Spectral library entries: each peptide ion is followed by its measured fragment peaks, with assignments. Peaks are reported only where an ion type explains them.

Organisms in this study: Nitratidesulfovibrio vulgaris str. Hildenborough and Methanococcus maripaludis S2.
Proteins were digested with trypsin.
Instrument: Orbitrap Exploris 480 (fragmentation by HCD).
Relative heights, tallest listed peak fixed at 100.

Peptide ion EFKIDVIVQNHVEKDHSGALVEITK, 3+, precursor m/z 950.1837
129.102: 100.0 y1-H2O
147.113: 10.0 y1
248.161: 17.0 y2
249.124: 12.8 a2
361.245: 9.2 y3
387.203: 10.2 b3-H2O
405.214: 13.1 b3
490.290: 14.3 y4
500.288: 22.0 b4-H2O
518.299: 27.1 b4
615.317: 11.9 b5-H2O
633.327: 12.8 b5
714.381: 9.4 b6-H2O
732.395: 12.5 b6
831.944: 8.3 y15²⁺
858.147: 30.3 y23³⁺
888.967: 10.8 y16²⁺
907.167: 9.3 y24³⁺
917.541: 10.6 y9
944.180: 79.8 parent-H2O³⁺
953.000: 16.4 y17²⁺
1002.532: 34.6 y18²⁺
1054.593: 15.6 y10
1059.078: 41.8 y19²⁺
1108.612: 25.4 y20²⁺
1157.616: 12.8 y21-NH3²⁺
1166.123: 75.0 y21²⁺
1214.157: 7.9 y22-NH3²⁺
1222.665: 52.4 y22²⁺
1236.140: 7.7 b22-NH3²⁺
1244.654: 9.1 b22²⁺
Est. probability: 99%

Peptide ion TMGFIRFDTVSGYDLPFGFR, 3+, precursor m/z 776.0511
104.053: 4.8 imm M
120.081: 6.6 imm F
136.076: 24.9 imm Y
175.120: 6.2 y1
205.101: 39.9 a2
233.097: 14.0 b2
279.099: 5.7 internal-YD
290.118: 6.6 b3
312.170: 15.7 y5²⁺
336.119: 6.4 internal-GYD
379.211: 6.3 y3
423.153: 13.1 internal-SGYD
526.274: 10.7 y4
606.308: 7.9 y5-NH3
623.333: 100.0 y5
706.368: 4.2 b6
736.415: 42.5 y6
851.445: 36.5 y7
945.488: 6.3 y16²⁺
968.471: 12.0 b8
1014.510: 11.9 y8
1039.022: 6.1 y18-NH3²⁺
1047.536: 51.8 y18²⁺
1051.507: 8.5 b9-H2O
1069.519: 23.9 b9
1071.528: 24.5 y9
1140.585: 9.3 a10
1158.563: 33.3 y10
1168.586: 17.4 b10
1255.616: 5.9 b11
1312.642: 11.1 b12
1590.739: 7.7 b14
Est. probability: 99%

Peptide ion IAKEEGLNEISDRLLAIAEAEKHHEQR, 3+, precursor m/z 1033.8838
175.120: 13.8 y1
200.140: 10.4 internal-AK
303.179: 22.3 y2
442.268: 17.8 b4
569.280: 16.1 y4
571.310: 13.8 b5
706.343: 33.8 y5
834.439: 13.4 y6
876.982: 16.0 b16²⁺
901.000: 27.0 y15²⁺
933.527: 14.0 b17²⁺
963.476: 11.6 y7
972.510: 48.0 y25³⁺
996.188: 26.0 y26³⁺
1028.199: 100.0 parent-NH3³⁺
1058.582: 12.3 y18²⁺
1163.562: 10.2 y9
1180.118: 20.9 y20²⁺
1197.645: 14.4 b22²⁺
1234.601: 17.4 y10
1257.172: 14.9 b23-H2O²⁺
1257.658: 13.6 b23-NH3²⁺
1265.169: 39.2 y22²⁺
1329.694: 34.3 y23²⁺
1394.215: 34.2 y24²⁺
Est. probability: 99%

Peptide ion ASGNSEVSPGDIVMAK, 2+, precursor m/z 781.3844
159.077: 8.5 b2
218.151: 8.5 y2
259.105: 9.7 internal-SGN
330.141: 10.3 b4
349.192: 16.7 y3
448.259: 20.5 y4
528.207: 9.7 b6-H2O
529.192: 9.4 b6-NH3
546.219: 7.4 b6
561.345: 10.4 y5
628.262: 7.6 b7-NH3
830.448: 76.5 y8
917.480: 100.0 y9
1016.549: 51.4 y10
1145.594: 18.6 y11
1232.626: 19.0 y12
Est. probability: 99%